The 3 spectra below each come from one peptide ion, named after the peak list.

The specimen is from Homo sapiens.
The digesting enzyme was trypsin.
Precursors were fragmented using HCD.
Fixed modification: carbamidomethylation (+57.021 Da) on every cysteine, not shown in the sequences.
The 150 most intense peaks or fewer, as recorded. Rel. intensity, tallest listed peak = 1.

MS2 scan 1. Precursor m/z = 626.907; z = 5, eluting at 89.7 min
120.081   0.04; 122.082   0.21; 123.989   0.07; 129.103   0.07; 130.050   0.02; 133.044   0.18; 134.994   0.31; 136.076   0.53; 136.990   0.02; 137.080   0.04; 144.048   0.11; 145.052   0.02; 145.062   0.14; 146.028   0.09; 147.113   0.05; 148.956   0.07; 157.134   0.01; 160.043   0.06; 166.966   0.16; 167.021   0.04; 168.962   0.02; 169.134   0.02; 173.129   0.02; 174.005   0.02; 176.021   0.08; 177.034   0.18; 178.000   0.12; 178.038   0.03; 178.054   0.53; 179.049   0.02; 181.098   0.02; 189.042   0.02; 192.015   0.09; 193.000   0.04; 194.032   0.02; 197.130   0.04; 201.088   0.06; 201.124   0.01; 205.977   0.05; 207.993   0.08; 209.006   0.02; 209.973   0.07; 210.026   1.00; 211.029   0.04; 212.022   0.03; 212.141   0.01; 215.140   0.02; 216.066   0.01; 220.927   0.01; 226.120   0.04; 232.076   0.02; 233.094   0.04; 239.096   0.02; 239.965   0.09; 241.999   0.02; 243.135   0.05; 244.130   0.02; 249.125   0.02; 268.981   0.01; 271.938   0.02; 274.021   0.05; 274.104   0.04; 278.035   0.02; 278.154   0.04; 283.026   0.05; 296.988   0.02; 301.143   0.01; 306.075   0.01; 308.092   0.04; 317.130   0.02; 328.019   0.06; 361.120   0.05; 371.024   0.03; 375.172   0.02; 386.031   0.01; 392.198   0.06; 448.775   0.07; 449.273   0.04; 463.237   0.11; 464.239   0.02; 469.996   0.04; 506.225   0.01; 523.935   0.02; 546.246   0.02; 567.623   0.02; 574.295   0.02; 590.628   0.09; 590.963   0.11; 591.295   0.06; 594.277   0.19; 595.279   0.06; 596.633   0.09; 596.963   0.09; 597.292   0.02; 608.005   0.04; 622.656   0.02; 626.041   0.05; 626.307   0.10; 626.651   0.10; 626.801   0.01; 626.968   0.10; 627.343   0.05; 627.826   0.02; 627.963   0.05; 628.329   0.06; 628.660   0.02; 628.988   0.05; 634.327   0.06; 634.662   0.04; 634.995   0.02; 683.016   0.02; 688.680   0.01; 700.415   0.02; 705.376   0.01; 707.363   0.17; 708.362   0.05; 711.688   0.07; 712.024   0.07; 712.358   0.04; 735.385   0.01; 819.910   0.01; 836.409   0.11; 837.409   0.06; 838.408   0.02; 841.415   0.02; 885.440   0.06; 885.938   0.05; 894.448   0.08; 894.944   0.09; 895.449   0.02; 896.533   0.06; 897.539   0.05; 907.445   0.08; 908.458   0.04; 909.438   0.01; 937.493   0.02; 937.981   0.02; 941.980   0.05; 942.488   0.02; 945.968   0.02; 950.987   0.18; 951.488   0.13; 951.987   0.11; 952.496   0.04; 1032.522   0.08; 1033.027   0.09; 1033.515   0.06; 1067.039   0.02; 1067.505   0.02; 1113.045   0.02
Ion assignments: y1 +K = 147.113; y2 +M = 278.154; y3 +N = 392.198; y4 +A = 463.237; y5 +M = 594.277; y6 +L = 707.363; y7 +E = 836.409; y8 +A = 907.445; b2 +DK = 244.130; b4 +FD = 506.225; b15+++ = 567.623; b16++ +S = 894.448; b16+++ = 596.633; b17++ +L = 950.987; b17+++ = 634.327; b18++ +Y = 1032.522; b18+++ = 688.680; y1-H2O = 129.103; y3-NH3 = 375.172; b2-H2O = 226.120; b16-H2O++ = 885.440; b17-H2O++ = 941.980; int MAN = 317.130; int CAE = 361.120; imm. F = 120.081; imm. C(cam) = 133.044; imm. Y = 136.076; imm. Y isotope = 137.080; y4 isotope = 464.239; y5 isotope = 595.279; b16+++ isotope = 596.963; b16+++ 2nd isotope = 597.292; b17+++ isotope = 634.662; b17+++ 2nd isotope = 634.995; y6 isotope = 708.362; y7 isotope = 837.409; y7 2nd isotope = 838.408; b16-H2O++ isotope = 885.938; b16++ isotope = 894.944; b16++ 2nd isotope = 895.449; b17-H2O++ isotope = 942.488; b17++ isotope = 951.488; b17++ 2nd isotope = 951.987; b17++ 3rd isotope = 952.496; b18++ isotope = 1033.027
Peptide call: DKFDGRPTKPPPNSYSLYCAELMANMK, 99%
PTMs: only the fixed ones | Neutral mass: 3129.499 Da

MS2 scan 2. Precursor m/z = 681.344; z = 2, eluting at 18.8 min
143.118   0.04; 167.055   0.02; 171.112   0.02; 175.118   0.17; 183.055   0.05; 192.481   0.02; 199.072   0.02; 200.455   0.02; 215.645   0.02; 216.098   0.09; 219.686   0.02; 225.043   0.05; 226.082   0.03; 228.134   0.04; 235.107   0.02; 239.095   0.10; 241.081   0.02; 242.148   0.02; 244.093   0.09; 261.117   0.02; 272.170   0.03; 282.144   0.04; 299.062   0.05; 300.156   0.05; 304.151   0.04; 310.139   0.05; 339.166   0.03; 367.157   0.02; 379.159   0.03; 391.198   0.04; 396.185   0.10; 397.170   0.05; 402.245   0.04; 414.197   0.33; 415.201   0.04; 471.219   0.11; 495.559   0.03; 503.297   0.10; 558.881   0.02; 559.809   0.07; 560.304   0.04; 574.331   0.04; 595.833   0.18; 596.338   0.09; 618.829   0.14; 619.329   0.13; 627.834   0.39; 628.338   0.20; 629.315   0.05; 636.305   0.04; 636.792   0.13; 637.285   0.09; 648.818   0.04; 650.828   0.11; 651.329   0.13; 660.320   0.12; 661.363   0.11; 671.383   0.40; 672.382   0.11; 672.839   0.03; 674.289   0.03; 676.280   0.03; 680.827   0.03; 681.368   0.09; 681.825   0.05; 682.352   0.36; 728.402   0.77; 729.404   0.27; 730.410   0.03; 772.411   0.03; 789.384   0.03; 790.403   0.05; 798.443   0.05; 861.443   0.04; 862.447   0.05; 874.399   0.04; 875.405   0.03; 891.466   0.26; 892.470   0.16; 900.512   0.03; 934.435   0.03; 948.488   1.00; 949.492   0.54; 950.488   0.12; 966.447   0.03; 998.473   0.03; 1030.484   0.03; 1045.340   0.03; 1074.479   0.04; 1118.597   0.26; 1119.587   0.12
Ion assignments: y1 +R = 175.118; y3 +QV = 402.245; y4 +T = 503.297; y5 +A = 574.331; y6 +P = 671.383; y7 +G = 728.402; y8 +Y = 891.466; y9 +G = 948.488; y10 +K(+42.01) = 1118.597; b2 +NE = 244.093; b3 +K(+42.01) = 414.197; b4 +G = 471.219; b2-H2O = 226.082; b3-H2O = 396.185; b3-NH3 = 397.170; a2 = 216.098; int K(+42.01)G = 228.134; int EK(+42.01)-H2O = 282.144; int EK(+42.01) = 300.156; int K(+42.01)GY = 391.198; imm. K(ac) = 143.118; b3 isotope = 415.201; y6 isotope = 672.382; y7 isotope = 729.404; y7 2nd isotope = 730.410; y8 isotope = 892.470; y9 isotope = 949.492; y9 2nd isotope = 950.488
Peptide call: NEK(+42.01)GYGPATQVR, 99%
PTMs: acetylation on K3 | Neutral mass: 1360.673 Da

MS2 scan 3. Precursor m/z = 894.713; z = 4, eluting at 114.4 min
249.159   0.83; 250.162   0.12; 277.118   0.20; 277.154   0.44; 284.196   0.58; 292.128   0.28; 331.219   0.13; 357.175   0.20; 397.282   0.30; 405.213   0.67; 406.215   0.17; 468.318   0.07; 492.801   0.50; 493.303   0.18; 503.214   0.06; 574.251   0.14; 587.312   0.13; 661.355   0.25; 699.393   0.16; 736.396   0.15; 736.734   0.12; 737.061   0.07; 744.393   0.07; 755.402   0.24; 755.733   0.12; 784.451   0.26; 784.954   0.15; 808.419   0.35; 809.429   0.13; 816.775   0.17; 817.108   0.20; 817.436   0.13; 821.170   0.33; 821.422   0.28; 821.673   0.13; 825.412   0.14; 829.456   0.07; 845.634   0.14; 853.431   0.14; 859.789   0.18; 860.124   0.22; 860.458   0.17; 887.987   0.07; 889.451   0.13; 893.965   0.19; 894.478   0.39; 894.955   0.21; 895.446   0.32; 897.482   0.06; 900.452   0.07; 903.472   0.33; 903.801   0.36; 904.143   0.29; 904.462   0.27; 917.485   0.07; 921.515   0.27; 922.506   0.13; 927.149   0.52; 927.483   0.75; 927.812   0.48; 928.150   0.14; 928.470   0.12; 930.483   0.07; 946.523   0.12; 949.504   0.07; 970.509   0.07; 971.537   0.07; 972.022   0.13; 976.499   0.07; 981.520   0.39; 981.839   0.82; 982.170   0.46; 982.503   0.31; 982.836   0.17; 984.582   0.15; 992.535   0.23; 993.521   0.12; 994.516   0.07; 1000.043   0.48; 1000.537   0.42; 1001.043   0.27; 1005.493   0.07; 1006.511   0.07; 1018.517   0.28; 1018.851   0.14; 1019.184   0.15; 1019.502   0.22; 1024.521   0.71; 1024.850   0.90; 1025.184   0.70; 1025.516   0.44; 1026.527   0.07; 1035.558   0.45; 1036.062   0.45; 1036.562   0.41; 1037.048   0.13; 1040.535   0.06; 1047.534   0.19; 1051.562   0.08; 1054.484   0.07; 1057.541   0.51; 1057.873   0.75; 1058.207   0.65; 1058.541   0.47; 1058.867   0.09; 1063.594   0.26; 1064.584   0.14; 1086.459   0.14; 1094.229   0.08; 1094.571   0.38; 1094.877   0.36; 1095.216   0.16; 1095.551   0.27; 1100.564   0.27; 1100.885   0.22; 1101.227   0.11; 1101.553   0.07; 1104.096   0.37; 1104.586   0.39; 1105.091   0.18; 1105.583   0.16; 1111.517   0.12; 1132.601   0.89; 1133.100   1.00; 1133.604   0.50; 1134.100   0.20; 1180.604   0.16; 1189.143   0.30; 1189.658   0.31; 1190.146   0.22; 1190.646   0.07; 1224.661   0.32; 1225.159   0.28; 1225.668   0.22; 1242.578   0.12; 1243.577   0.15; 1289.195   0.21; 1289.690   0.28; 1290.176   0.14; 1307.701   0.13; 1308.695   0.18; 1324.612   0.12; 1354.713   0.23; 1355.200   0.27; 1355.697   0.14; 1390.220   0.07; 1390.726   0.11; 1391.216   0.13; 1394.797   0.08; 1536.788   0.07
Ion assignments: y2 +RR = 331.219; y9 = 984.582; y9++ = 492.801; y13++ = 699.393; y15++ +GI = 784.451; y18++ +TCL = 971.537; y19++ +G = 1000.043; y20++ +A = 1035.558; y21++ +H = 1104.096; y21+++ = 736.396; y22++ +G = 1132.601; y22+++ = 755.402; y23++ +I = 1189.143; y24++ +A = 1224.661; y24+++ = 816.775; y25++ +E = 1289.195; y25+++ = 859.789; y26++ +M = 1354.713; y26+++ = 903.472; y27++ +A = 1390.220; y27+++ = 927.149; y29+++ +EY = 1024.521; y30+++ +V = 1057.541; b2 +LY = 277.154; b3 +Q = 405.213; b25++ = 1324.612; a2 = 249.159; int LGI = 284.196; int YQ = 292.128; int QVE = 357.175; int LGIL = 397.282; a2 isotope = 250.162; b3 isotope = 406.215; y9++ isotope = 493.303; y21+++ isotope = 736.734; y22+++ isotope = 755.733; y15++ isotope = 784.954; y24+++ isotope = 817.108; y24+++ 2nd isotope = 817.436; y25+++ isotope = 860.124; y25+++ 2nd isotope = 860.458; y26+++ isotope = 903.801; y26+++ 2nd isotope = 904.143; y27+++ isotope = 927.483; y27+++ 2nd isotope = 927.812; y27+++ 3rd isotope = 928.150; y19++ isotope = 1000.537; y19++ 2nd isotope = 1001.043; y29+++ isotope = 1024.850; y29+++ 2nd isotope = 1025.184; y29+++ 3rd isotope = 1025.516; y20++ isotope = 1036.062; y20++ 2nd isotope = 1036.562; y30+++ isotope = 1057.873; y30+++ 2nd isotope = 1058.207; y30+++ 3rd isotope = 1058.541; y22++ isotope = 1133.100; y22++ 2nd isotope = 1133.604; y22++ 3rd isotope = 1134.100; y24++ isotope = 1225.159; y24++ 2nd isotope = 1225.668; y25++ isotope = 1289.690; y27++ isotope = 1390.726
Peptide call: LYQVEYAMEAIGHAGTCLGILANDGVLLAAERR as its M+1 isotope, 90%
PTMs: only the fixed ones | Neutral mass: 3574.823 Da (M+1 peak)